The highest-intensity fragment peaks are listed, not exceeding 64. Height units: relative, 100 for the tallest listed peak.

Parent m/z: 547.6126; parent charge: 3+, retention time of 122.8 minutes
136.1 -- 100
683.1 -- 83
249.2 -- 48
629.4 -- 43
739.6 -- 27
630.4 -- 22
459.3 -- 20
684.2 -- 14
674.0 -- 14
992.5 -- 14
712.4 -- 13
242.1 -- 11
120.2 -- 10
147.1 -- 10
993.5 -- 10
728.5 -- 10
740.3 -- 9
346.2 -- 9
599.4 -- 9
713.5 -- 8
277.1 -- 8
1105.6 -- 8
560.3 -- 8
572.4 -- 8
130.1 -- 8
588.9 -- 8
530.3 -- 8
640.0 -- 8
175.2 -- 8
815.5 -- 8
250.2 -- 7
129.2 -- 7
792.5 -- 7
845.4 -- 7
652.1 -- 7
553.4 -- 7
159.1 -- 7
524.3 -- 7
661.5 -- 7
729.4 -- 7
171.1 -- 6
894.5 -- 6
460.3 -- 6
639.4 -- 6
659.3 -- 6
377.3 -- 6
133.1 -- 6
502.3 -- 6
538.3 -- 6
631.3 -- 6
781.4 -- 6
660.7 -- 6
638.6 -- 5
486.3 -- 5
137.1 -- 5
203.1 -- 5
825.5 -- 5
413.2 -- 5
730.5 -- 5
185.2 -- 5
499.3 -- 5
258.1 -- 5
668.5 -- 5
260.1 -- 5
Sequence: YLSTALFADLFTEK + a sodium ion in place of a proton (+21.982 Da) (site open)
Confidence in the match: 90%
Not ruled out: none in contention
Precursor neutral mass: 1639.816 Da
Assignments:
136.1 -- 100 Imm-Y
683.1 -- 83 y_12^2
249.2 -- 48 a_2
629.4 -- 43 ?
739.6 -- 27 y_13^2
630.4 -- 22 ?
459.3 -- 20 ?
684.2 -- 14 ?
674.0 -- 14 y_12-H2O^2
992.5 -- 14 y_8
712.4 -- 13 ?
242.1 -- 11 ?
120.2 -- 10 Imm-F
147.1 -- 10 y_1
993.5 -- 10 y_8 13C
728.5 -- 10 ?
740.3 -- 9 ?
346.2 -- 9 b_3-H2O
599.4 -- 9 ?
713.5 -- 8 ?
277.1 -- 8 b_2
1105.6 -- 8 y_9
560.3 -- 8 ?
572.4 -- 8 ?
130.1 -- 8 ?
588.9 -- 8 y_10^2
530.3 -- 8 ?
640.0 -- 8 ?
175.2 -- 8 ?
815.5 -- 8 ?
250.2 -- 7 ?
129.2 -- 7 y_1-H2O
792.5 -- 7 ?
845.4 -- 7 y_7
652.1 -- 7 ?
553.4 -- 7 y_9^2
159.1 -- 7 ?
524.3 -- 7 y_4
661.5 -- 7 ?
729.4 -- 7 ?
171.1 -- 6 ?
894.5 -- 6 ?
460.3 -- 6 ?
639.4 -- 6 y_11^2
659.3 -- 6 ?
377.3 -- 6 y_3
133.1 -- 6 ?
502.3 -- 6 ?
538.3 -- 6 ?
631.3 -- 6 ?
781.4 -- 6 ?
660.7 -- 6 ?
638.6 -- 5 ?
486.3 -- 5 ?
137.1 -- 5 ?
203.1 -- 5 ?
825.5 -- 5 ?
413.2 -- 5 ?
730.5 -- 5 ?
185.2 -- 5 ?
499.3 -- 5 ?
258.1 -- 5 y_2-H2O
668.5 -- 5 ?
260.1 -- 5 ?

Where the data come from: Protease used: trypsin. Spectra from Orbitrap Fusion, fragmentation method HCD. Fragments were measured at unit resolution, so match them within 0.5 m/z.